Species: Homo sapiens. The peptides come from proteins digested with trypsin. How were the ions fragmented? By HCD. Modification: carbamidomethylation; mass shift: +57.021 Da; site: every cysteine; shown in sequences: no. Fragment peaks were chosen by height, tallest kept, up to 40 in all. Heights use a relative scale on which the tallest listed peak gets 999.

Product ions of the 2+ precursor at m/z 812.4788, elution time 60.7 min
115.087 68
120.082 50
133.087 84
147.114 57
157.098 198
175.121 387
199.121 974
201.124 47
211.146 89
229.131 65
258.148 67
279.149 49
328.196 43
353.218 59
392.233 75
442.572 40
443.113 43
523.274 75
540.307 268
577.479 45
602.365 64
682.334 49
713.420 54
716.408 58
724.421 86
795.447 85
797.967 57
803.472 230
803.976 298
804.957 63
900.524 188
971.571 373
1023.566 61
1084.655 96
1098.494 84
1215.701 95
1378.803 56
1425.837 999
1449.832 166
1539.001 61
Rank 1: [+42.0106]-RPLMLAALNGLSVAR, 99%
Modified residues: acetylation on the N-terminus
Monoisotopic mass: 1622.9290 Da
Precursor error: +8.6 ppm
Matched intensity: 83%
From protein: Tyrosine-protein phosphatase non-receptor type 14 (PTPN14, Q15678)
Position in protein: 863-877
Organism: Homo sapiens
Neutral mass: 1622.943 Da
What each peak is:
- y1 +R, 175.121
- y6, 602.365
- y7 +N, 716.408
- y9 +AL, 900.524
- y10 +A, 971.571
- y11 +L, 1084.655
- y12 +M, 1215.701
- y14 +PL, 1425.837
- y14^2, 713.420
- b1 +[+42.0106]-R, 199.121
- b6, 724.421
- b7 +A, 795.447
- b10^2 +LNG, 540.307
- b13 +LSV, 1378.803
- b14 +A, 1449.832
- y2-NH3, 229.131
- y3-NH3, 328.196
- b2-NH3, 279.149
- b3-NH3, 392.233
- b4-NH3, 523.274
- p-H2O^2, 803.472
- p-NH3^2, 803.976
- internal LS, 201.124
- internal PL, 211.146
- internal GLS, 258.148